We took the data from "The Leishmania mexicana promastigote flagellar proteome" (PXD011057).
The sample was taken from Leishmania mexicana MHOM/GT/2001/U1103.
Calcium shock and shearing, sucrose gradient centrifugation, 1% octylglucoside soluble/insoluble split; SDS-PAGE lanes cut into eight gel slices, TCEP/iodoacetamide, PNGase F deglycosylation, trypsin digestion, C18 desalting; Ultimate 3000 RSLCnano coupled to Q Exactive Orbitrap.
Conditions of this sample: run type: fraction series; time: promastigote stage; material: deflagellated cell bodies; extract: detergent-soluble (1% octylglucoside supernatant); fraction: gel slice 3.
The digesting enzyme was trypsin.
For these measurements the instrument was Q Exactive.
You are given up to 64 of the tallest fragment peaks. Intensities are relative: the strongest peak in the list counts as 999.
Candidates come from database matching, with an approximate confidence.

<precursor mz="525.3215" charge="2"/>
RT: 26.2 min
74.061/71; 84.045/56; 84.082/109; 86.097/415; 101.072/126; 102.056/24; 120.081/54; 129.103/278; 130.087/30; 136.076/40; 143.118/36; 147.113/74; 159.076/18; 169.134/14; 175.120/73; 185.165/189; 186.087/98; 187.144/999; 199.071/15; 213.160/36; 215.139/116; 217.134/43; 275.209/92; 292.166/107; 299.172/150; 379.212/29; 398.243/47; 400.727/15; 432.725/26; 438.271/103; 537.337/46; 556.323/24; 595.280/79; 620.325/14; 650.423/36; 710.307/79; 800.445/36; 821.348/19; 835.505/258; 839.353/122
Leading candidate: TLGQLVYKK
Reliability: 99%
Mods: none
Chemical formula: C49H84N12O13
Mass error: +0.3 ppm
Share of listed intensity explained: 83%
Bonds covered: 6 of 8
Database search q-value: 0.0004
Protein's organism: Leishmania mexicana
Neutral mass: 1048.628 Da
Annotation:
147.11  y1
275.21  y2
438.27  y3
537.34  y4
650.42  y5
835.51  y7
215.14  b2
129.10  y1-H2O
130.09  y1-NH3
74.06  a1
187.14  a2
185.17  int(LV-CO)
186.09  int(GQ)
213.16  int(LV)
292.17  int(YK)
299.17  int(LGQ)
398.24  int(GQLV)
84.05  Imm-Q-NH3
84.08  Imm-K-NH3
86.10  Imm-L/I
101.07  Imm-Q
136.08  Imm-Y